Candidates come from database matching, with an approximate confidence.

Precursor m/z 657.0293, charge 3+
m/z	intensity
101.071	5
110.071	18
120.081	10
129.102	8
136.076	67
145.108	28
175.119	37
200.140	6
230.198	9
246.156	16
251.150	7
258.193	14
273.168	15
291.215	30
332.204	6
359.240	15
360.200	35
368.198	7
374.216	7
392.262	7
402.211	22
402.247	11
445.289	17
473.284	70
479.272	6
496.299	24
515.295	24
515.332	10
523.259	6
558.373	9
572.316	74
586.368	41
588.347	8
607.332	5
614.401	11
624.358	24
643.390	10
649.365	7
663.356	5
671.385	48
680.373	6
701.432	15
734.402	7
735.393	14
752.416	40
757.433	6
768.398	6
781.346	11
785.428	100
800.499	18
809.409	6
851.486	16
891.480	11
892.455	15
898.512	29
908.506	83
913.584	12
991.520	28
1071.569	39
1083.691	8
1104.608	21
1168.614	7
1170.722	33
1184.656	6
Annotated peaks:
ion	m/z
y1 +R	175.119
y2 +A	246.156
y3 +L	359.240
y4 +H	496.299
y5 +Q	624.358
y6 +Q	752.416
y7 +V	851.486
y8 +G	908.506
y9 +Y	1071.569
y10 +L	1184.656
b1 +[iTRAQ4plex]-Q	273.168
b2 +E	402.211
b3 +L	515.295
b4 +G	572.316
b5 +V	671.385
b6 +N	785.428
b7 +L	898.512
y4-NH3	479.272
y5-NH3	607.332
y6-NH3	735.393
y6-NH3 2+	368.198
y8-NH3	891.480
b6-NH3	768.398
a2	374.216
a5	643.390
a6	757.433
int HL	251.150
imm. Q	101.071
imm. H	110.071
imm. Y	136.076
intact tag	145.108
Leading candidate: [iTRAQ4plex]-QELGVNLYGVQQHLAR, probability 0.99
From protein: Coiled-coil domain-containing protein 40 (Ccdc40, Q8BI79) | Precursor neutral mass: 1968.066 Da | Order not shown by the fragments: none

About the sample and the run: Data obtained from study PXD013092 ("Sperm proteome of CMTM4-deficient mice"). Organism of origin: Mus musculus. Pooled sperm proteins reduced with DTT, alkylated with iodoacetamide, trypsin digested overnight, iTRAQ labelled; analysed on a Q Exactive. Sample details: material: sperm; itraq mix: Cmtm4 knockout and wild type. The enzyme used for digestion was trypsin. The peptides were measured on Q Exactive.